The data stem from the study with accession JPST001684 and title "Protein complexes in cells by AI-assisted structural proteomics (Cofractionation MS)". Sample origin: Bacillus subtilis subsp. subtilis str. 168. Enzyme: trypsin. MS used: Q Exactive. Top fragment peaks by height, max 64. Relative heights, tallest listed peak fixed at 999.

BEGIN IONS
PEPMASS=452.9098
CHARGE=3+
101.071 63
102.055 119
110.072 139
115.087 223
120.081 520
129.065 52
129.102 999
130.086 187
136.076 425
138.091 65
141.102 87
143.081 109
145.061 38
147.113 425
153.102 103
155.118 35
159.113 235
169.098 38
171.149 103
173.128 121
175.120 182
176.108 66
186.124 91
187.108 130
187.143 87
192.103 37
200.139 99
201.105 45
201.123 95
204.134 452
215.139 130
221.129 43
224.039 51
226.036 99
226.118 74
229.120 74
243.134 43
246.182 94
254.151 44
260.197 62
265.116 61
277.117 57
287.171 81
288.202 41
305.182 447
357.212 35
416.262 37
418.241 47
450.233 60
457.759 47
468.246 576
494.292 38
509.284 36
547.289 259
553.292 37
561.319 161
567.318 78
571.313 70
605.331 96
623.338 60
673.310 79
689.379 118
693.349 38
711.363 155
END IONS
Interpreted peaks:
y1	147.11
y2	204.13
y3	305.18
y4	468.25
y5	567.32
y7	711.36
b2	143.08
b4	418.24
b5	547.29
y1-H2O	129.10
y1-NH3	130.09
y2-H2O	186.12
y2-NH3	187.11
y3-H2O	287.17
y4-H2O	450.23
y7-H2O	693.35
b3-NH3	254.15
a2	115.09
int. GS	145.06
int. AK	200.14
int. EV-CO	201.12
int. EV	229.12
int. YT	265.12
int. FE	277.12
imm E	102.06
imm F	120.08
imm Y	136.08
Possible sequences:
1) AAKFEVGSVYTGK - 0.99
Backbone bonds with an ion: 9 of 12
Species: Bacillus subtilis
Residues the ladder does not order: K3-F4, G7-S8